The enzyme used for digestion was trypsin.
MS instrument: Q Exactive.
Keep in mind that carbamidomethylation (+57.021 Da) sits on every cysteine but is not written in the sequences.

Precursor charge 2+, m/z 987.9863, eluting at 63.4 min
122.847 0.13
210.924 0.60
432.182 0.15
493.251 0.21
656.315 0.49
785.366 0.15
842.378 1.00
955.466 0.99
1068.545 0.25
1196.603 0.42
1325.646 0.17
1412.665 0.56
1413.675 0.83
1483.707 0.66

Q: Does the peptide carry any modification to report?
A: No reportable modification.

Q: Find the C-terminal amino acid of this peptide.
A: The residue is arginine (R).

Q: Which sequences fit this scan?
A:
* GAISYASEQIIGEYGFNR, 0.99

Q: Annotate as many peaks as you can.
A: y4+ 493.251 | y5+ 656.315 | y7+ 842.378 | y8+ 955.466 | y9+ 1068.545 | y10+ 1196.603 | y11+ 1325.646 | y13+ 1483.707

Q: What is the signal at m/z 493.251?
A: The peak at m/z 493.251 is y4+: the last 4 residues (GFNR), charge 1+.

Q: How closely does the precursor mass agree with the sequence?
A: Calculated m/z: 987.9814; error: +4.9 ppm.